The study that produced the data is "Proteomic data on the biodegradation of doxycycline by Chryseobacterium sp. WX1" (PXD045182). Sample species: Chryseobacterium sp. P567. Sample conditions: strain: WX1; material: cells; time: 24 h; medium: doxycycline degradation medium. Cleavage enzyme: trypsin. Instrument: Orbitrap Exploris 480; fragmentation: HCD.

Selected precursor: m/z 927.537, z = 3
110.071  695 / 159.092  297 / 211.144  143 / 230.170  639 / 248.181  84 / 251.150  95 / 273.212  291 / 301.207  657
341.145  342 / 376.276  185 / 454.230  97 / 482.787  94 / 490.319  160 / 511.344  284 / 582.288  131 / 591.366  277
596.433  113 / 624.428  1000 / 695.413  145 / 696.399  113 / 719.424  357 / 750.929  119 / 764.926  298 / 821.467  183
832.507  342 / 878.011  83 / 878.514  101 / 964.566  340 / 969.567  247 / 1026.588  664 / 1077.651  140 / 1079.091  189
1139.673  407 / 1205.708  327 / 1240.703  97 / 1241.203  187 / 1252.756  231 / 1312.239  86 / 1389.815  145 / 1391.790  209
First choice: [TMT6plex]-APLLPQDIQWHLIGHLQTNK[TMT6plex] [99%]
Modified residues: a TMT 6/10/11-plex tag on the N-terminus and a TMT 6/10/11-plex tag on K20; Theoretical neutral mass: 2779.5903 Da; Backbone bonds with an ion: 16 of 19; Protein match: Pyridoxal phosphate homeostasis protein (EU348_21550, A0A411DT85); Protein positions: 55-74; Measured neutral mass: 2779.589 Da
Fragment annotation:
110.071  695 (imm H) / 159.092  297 (imm W) / 211.144  143 (internal PL) / 230.170  639 (whole tag) / 248.181  84 (unknown) / 251.150  95 (internal HL) / 273.212  291 (a1) / 301.207  657 (b1)
341.145  342 (internal PQD) / 376.276  185 (y1) / 454.230  97 (internal LPQD) / 482.787  94 (unknown) / 490.319  160 (y2) / 511.344  284 (b3) / 582.288  131 (internal PQDIQ) / 591.366  277 (y3)
596.433  113 (a4) / 624.428  1000 (b4) / 695.413  145 (y10++) / 696.399  113 (unknown) / 719.424  357 (y4) / 750.929  119 (unknown) / 764.926  298 (b11++) / 821.467  183 (b12++)
832.507  342 (y5) / 878.011  83 (b13++) / 878.514  101 (b13++ isotope) / 964.566  340 (b7) / 969.567  247 (y6) / 1026.588  664 (y7) / 1077.651  140 (b8) / 1079.091  189 (y16++)
1139.673  407 (y8) / 1205.708  327 (b9) / 1240.703  97 (y19++) / 1241.203  187 (y19++ isotope) / 1252.756  231 (y9) / 1312.239  86 (unknown) / 1389.815  145 (y10) / 1391.790  209 (b10)